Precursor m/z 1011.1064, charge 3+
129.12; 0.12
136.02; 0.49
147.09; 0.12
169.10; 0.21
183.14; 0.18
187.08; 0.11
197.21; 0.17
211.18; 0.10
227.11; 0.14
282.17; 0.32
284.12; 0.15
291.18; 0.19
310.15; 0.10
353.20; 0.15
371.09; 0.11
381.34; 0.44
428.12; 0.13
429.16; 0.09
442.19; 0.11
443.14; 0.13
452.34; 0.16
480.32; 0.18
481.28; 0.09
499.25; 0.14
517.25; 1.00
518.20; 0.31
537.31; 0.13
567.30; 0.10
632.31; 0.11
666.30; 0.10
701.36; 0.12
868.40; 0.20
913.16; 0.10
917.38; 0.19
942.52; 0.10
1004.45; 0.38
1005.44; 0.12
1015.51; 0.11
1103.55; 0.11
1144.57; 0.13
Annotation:
147.09	y1+
291.18	y3+
517.25	y5+
632.31	y6+
197.21	b2+
310.15	b3+
381.34	b4+
480.32	b5+
537.31	b6+
666.30	b7+
868.40	b9+
1015.51	b10+
1144.57	b11+
129.12	y1-H2O+
499.25	y5-H2O+
701.36	y7-H3PO4+
917.38	y9-H3PO4+
1004.45	y10-H3PO4+
1103.55	y11-H3PO4+
169.10	a2+
282.17	a3+
452.34	a5+
518.20	y5+ 13C
Interpretation: VPIAVGESDFENLNTEDVSSES[+79.9663]DPEGSK
ID confidence: 70%
Close rivals: VPIAVGESDFENLNTEDVSS[+79.9663]ESDPEGSK [25%]
The site of the modification is ambiguous.
Species: Mus musculus

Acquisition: The sample material stems from Mus musculus. Instrument = Orbitrap Fusion Lumos. Fragment tolerance: 0.5 m/z.